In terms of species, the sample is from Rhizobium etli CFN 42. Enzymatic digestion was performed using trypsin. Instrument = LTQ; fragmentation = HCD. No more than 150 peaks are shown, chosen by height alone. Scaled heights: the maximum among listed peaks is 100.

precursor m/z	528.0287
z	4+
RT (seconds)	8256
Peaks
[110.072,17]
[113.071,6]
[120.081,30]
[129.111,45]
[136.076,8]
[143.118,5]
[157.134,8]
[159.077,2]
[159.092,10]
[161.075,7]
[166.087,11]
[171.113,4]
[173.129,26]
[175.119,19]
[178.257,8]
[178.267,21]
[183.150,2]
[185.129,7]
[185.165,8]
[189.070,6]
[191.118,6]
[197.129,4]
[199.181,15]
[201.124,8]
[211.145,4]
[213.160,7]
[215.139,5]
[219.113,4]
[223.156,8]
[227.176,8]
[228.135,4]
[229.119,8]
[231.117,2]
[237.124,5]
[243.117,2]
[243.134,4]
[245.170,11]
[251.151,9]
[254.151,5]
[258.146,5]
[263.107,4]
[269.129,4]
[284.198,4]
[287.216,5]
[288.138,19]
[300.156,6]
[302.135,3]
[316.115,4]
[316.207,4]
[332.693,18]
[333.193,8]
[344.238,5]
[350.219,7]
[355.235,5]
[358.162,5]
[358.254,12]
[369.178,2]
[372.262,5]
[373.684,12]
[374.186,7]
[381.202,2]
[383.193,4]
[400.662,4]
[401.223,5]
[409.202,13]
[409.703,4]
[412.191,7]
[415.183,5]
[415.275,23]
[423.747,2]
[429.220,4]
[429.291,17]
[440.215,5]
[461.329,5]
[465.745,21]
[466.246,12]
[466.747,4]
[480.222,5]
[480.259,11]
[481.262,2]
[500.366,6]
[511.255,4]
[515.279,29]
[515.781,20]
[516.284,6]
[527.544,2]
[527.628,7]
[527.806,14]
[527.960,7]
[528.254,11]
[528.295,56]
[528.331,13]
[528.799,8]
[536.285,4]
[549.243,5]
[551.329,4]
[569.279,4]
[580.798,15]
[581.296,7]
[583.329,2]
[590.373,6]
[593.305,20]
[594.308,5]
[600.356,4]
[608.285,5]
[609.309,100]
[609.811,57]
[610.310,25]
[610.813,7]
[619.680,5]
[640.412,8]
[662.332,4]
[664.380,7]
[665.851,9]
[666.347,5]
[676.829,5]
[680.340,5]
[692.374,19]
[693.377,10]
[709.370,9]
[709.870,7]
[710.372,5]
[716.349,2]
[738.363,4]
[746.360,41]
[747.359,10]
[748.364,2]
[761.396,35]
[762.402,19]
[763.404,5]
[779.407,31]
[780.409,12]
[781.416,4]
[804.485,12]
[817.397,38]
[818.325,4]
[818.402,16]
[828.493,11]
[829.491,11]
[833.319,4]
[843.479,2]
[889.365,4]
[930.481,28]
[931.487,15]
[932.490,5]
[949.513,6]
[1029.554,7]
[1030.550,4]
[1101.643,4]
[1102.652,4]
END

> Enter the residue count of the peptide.
20 residues.

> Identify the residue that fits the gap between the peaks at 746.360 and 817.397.
Between the peaks lies a gap of 71.037, matching alanine (A), for which the residue mass is 71.037.

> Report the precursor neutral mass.
Taking the proton mass 1.00728 off the m/z and then multiplying by 4 gives 2108.086 Da.

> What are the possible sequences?
1. LVHGEGVSIGMVLAHEFSAR, 99%

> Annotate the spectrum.
746.36 y6, 817.40 y7, 761.40 b8-H2O, 779.41 b8, 120.08 immonium F, 515.28 y9++, 930.48 y8, 173.13 SI-CO internal, 465.75 y8++, 515.78 y9++ iso1, 593.31 b6, 692.37 b7, 175.12 y1, 762.40 b8-H2O iso1, 288.14 GMV internal, 110.07 immonium H, 818.40 y7 iso1, 931.49 y8 iso1, 580.80 y10++, 409.20 y7++, 466.25 y8++ iso1, 373.68 y6++, 780.41 b8 iso1, 480.26 y4, 693.38 b7 iso1, 747.36 y6 iso1, 665.85 y12++, 709.37 y13++, 157.13 LA-CO internal, 185.17 a2, 201.12 SI internal, 581.30 y10++ iso1, 185.13 LA internal, 161.08 GM-CO internal, 374.19 y6++ iso1, 350.22 b3, 213.16 b2, 709.87 y13++ iso1, 1029.55 y9, 664.38 a7, 189.07 GM internal, 949.51 b10, 516.28 y9++ iso2, 594.31 b6 iso1, 258.15 SIG internal, 710.37 y13++ iso2, 763.40 b8-H2O iso2, 666.35 y12++ iso1, 143.12 IG-CO internal, 932.49 y8 iso2, 401.22 IGMV internal, 1030.55 y9 iso1, 409.70 y7++ iso1, 284.20 VLA internal, 536.29 b5, 781.42 b8 iso2, 466.75 y8++ iso2, 171.11 IG internal, 231.12 MV internal, 481.26 y4 iso1, 748.36 y6 iso2, 159.08 SA internal, 381.20 b8-H2O++

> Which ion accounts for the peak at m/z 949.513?
The ion b10 accounts for m/z 949.513: the first 10 residues (LVHGEGVSIG), charge 1+.

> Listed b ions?
b2, b3, b5, b6, b7, b8 and b10.